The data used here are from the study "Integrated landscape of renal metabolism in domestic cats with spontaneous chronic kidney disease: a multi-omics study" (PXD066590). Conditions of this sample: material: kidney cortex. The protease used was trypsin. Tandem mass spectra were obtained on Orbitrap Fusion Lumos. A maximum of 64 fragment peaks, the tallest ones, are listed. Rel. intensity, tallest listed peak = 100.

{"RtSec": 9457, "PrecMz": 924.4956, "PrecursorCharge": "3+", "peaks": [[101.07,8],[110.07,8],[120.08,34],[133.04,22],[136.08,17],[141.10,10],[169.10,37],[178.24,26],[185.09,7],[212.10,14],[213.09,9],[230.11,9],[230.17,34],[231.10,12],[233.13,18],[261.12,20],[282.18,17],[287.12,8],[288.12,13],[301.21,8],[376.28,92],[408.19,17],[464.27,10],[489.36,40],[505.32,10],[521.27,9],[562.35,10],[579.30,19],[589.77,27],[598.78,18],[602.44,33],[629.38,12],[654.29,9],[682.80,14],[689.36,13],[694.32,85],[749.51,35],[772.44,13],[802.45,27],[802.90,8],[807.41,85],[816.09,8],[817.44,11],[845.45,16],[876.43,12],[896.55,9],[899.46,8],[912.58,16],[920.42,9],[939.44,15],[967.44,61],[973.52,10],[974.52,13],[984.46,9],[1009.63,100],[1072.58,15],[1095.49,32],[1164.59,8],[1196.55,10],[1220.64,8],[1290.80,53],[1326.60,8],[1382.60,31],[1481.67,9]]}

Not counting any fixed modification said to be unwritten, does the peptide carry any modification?
Yes (a TMT 6/10/11-plex tag on the N-terminus, carbamidomethylation on C6 and a TMT 6/10/11-plex tag on K20).

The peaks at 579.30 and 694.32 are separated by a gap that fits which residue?
The residue matching the gap of 115.02 is aspartate (D), residue mass 115.03.

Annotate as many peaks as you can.
376.28: y1 +K[TMT6plex] | 489.36: y2 +I | 602.44: y3 +L | 749.51: y4 +F | 912.58: y5 +Y | 1009.63: y6 +P | 505.32: y6 2+ | 1290.80: y9 +PAL | 301.21: b1 +[TMT6plex]-A | 464.27: b2 +Y | 579.30: b3 +D | 694.32: b4 +D | 807.41: b5 +L | 967.44: b6 +C[Carbamidomethyl] | 1095.49: b7 +Q | 1196.55: b8 +T | 1382.60: b10 +EG | 1481.67: b11 +V | 974.52: y15-NH3 2+ | 939.44: a6 | 141.10: internal PA-CO | 169.10: internal PA | 212.10: internal QT-H2O | 213.09: internal TE-H2O | 230.11: internal QT | 231.10: internal TE | 233.13: internal PY-CO | 261.12: internal PY | 282.18: internal PAL | 288.12: internal TEG | 408.19: internal PYF | 521.27: internal LPYF | 689.36: internal PALPYF | 101.07: immonium Q | 120.08: immonium F | 133.04: immonium C(cam) | 136.08: immonium Y | 230.17: cleaved tag

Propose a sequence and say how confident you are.
[TMT6plex]-AYDDLC[Carbamidomethyl]QTEGVPALPYFLIK[TMT6plex] (prob. 99%)

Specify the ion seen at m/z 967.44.
m/z 967.44 is assigned as b6, that is, the first 6 residues (AYDDLC), charge 1+.

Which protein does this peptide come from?
Ubiquitin-like modifier-activating enzyme ATG7 (CPT2, A0ABI7XJM3), residues 289 to 308.

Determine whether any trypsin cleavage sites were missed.
Zero missed sites.

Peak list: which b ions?
b1, b2, b3, b4, b5, b6, b7, b8, b10 and b11.